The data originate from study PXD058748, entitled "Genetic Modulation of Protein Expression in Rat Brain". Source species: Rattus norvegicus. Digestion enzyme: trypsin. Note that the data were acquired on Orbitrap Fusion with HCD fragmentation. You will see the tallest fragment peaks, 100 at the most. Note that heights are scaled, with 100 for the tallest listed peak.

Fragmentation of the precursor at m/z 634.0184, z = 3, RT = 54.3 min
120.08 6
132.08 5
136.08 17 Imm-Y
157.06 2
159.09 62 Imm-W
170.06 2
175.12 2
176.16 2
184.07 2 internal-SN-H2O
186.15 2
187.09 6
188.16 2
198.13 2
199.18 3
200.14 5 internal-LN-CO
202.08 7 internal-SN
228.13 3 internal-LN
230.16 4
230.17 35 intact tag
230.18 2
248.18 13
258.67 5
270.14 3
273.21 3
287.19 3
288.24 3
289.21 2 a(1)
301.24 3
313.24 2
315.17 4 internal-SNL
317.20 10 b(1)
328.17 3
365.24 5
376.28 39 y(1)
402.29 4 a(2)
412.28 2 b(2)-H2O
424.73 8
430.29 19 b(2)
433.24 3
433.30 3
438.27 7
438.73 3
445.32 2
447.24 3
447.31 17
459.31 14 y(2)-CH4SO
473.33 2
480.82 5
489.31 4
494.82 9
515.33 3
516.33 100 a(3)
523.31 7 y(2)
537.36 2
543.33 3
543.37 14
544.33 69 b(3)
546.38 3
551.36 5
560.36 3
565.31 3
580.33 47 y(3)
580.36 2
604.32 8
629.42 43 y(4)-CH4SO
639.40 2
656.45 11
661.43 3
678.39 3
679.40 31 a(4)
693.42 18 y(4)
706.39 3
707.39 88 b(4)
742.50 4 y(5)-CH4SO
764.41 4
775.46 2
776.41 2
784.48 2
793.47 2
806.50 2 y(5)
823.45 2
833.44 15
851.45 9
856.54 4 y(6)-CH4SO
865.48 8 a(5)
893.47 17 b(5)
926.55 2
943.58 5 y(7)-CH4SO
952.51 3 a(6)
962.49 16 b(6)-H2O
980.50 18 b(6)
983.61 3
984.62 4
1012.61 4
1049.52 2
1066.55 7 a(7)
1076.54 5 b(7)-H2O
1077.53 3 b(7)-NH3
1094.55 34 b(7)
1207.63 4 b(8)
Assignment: [TMT6plex]-SLNYWSNLLGM[Oxidation]K[TMT6plex]
Match probability: 0.99
Modifications: a TMT 6/10/11-plex tag on the N-terminus, oxidation on M11 and a TMT 6/10/11-plex tag on K12
Elemental formula: C81[13C]8H140N18[15N]2O23S
Calculated monoisotopic mass: 1899.0330 Da
Share of listed intensity explained: 74%
Bonds covered: 11 of 11
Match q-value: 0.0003